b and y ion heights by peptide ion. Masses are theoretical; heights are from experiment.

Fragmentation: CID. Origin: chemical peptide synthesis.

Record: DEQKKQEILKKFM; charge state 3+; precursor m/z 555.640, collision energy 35
-----
(213.11; 1) [y3 2+]
(245.08; 22) [b2]
(251.12; 2) [b4 2+]
(277.16; 2) [y4 2+]
(297.13; 29) [y2]
(315.17; 1) [b5 2+]
(333.70; 5) [y5 2+]
(373.14; 10) [b3]
(379.20; 6) [b6 2+]
(390.25; 35) [y6 2+]
(425.22; 36) [y3]
(443.72; 9) [b7 2+]
(454.77; 9) [y7 2+]
(500.26; 87) [b8 2+]
(518.80; 24) [y8 2+]
(553.32; 1) [y4]
(582.84; 30) [y9 2+]
(620.85; 46) [b10 2+]
(629.33; 20) [b5]
(646.89; 63) [y10 2+]
(666.40; 57) [y5]
(684.90; 92) [b11 2+]
(710.92; 53) [y11 2+]
(757.38; 11) [b6]
(758.43; 100) [b12 2+]
(775.44; 2) [y12 2+]
(779.48; 19) [y6]
(886.43; 13) [b7]
(908.53; 9) [y7]
(999.51; 5) [b8]
(1036.59; 1) [y8]
(1112.59; 8) [b9]
(1164.68; 1) [y9]
(1240.69; 4) [b10]
(1368.78; 1) [b11]
-----

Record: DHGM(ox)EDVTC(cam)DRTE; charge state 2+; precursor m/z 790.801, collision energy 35
-----
(249.11; 1) [y2]
(253.09; 32) [b2]
(310.11; 9) [b3]
(391.16; 1) [y6 2+]
(405.21; 28) [y3]
(457.15; 8) [b4]
(498.21; 1) [y8 2+]
(520.24; 13) [y4]
(531.19; 1) [b9 2+]
(586.19; 13) [b5]
(636.25; 2) [y10 2+]
(664.76; 8) [y11 2+]
(666.75; 24) [b11 2+]
(680.27; 33) [y5]
(701.22; 62) [b6]
(717.27; 31) [b12 2+]
(733.29; 100) [y12 2+]
(781.31; 75) [y6]
(800.29; 14) [b7]
(880.38; 52) [y7]
(901.34; 10) [b8]
(995.41; 30) [y8]
(1061.37; 6) [b9]
(1124.45; 27) [y9]
(1176.39; 22) [b10]
(1271.49; 15) [y10]
(1328.51; 88) [y11]
(1332.49; 1) [b11]
-----

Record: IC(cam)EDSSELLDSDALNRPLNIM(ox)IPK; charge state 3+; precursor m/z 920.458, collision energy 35
-----
(274.12; 2) [b2]
(357.25; 1) [y3]
(366.21; 1) [y6 2+]
(403.16; 2) [b3]
(471.28; 1) [y8 2+]
(504.29; 1) [y4]
(518.19; 2) [b4]
(549.33; 1) [y9 2+]
(605.22; 1) [b5]
(606.35; 3) [y10 2+]
(617.37; 1) [y5]
(662.89; 3) [y11 2+]
(692.26; 1) [b6]
(698.41; 8) [y12 2+]
(731.41; 1) [y6]
(755.92; 3) [y13 2+]
(799.44; 14) [y14 2+]
(821.30; 3) [b7]
(844.50; 1) [y7]
(856.95; 28) [y15 2+]
(909.91; 1) [b16 2+]
(913.50; 5) [y16 2+]
(934.38; 3) [b8]
(941.55; 3) [y8]
(958.44; 1) [b17 2+]
(970.04; 26) [y17 2+]
(1034.56; 14) [y18 2+]
(1047.47; 3) [b9]
(1078.07; 20) [y19 2+]
(1097.65; 1) [y9]
(1121.59; 21) [y20 2+]
(1128.54; 1) [b20 2+]
(1162.49; 2) [b10]
(1179.10; 32) [y21 2+]
(1202.06; 1) [b21 2+]
(1211.69; 5) [y10]
(1243.63; 100) [y22 2+]
(1249.53; 1) [b11]
(1258.60; 3) [b22 2+]
(1323.64; 7) [y23 2+]
(1324.78; 4) [y11]
(1364.55; 1) [b12]
(1395.81; 1) [y12]
(1435.59; 1) [b13]
(1548.67; 1) [b14]
(1597.87; 1) [y14]
(1662.72; 1) [b15]
(1712.90; 1) [y15]
(1825.98; 1) [y16]
-----